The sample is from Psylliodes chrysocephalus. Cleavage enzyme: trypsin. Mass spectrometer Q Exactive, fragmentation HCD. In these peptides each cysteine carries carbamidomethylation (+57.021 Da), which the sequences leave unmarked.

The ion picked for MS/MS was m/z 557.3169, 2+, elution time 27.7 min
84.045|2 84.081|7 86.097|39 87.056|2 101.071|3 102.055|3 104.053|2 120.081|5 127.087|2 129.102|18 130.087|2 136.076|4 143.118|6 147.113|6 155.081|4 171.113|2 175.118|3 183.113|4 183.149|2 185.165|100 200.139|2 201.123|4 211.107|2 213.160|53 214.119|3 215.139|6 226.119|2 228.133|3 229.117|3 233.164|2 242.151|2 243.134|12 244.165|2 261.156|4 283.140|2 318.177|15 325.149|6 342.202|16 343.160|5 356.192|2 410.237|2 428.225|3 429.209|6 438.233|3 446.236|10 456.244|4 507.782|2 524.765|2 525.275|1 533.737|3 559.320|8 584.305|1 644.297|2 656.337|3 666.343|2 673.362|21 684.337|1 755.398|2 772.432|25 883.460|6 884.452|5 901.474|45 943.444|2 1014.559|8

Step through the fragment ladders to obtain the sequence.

At charge 2+, a precursor m/z of 557.3169 gives a neutral mass of 1112.619 Da.

y series, read from the C-terminus, starting from water plus a proton (19.018):
y1 147.113: +128.095 = K
y2 261.156: +114.043 = N
y3 318.177: +57.021 = G
y4 446.236: +128.059 = Q
y5 559.320: +113.084 = L/I
y6 673.362: +114.042 = N
y7 772.432: +99.070 = V
y8 901.474: +129.042 = E
y9 1014.559: +113.085 = L/I
From the last y ion to the whole peptide (MH+): 99.07 = V

b fragments, read from the N-terminus, starting with one proton (1.007):
b2 213.160: +212.153 = a gap consistent with L/I + V
b3 342.202: +129.042 = E

The match is VLEVNLQGNK (calculated mass 1112.619 Da). Caveat: nothing in these steps tells L from I.

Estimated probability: 99%
Explained peaks:
y1: 147.11
y2: 261.16
y3: 318.18
y4: 446.24
y5: 559.32
y6: 673.36
y7: 772.43
y8: 901.47
y9: 1014.56
y9++: 507.78
b2: 213.16
b3: 342.20
y1-H2O: 129.10
y1-NH3: 130.09
y4-H2O: 428.23
y4-NH3: 429.21
y6-NH3: 656.34
y7-NH3: 755.40
y8-H2O: 883.46
y8-NH3: 884.45
a2: 185.17
int NL-CO: 200.14
int EV-CO: 201.12
int EV-H2O: 211.11
int VN: 214.12
int LE-CO: 215.14
int NL: 228.13
int EV: 229.12
int LQ: 242.15
int LE: 243.13
int EVN-H2O: 325.15
int EVN: 343.16
int NLQ: 356.19
int LEVN: 456.24
imm E-H2O: 84.05
imm K-NH3: 84.08
imm L/I: 86.10
imm N: 87.06
imm Q: 101.07
imm E: 102.06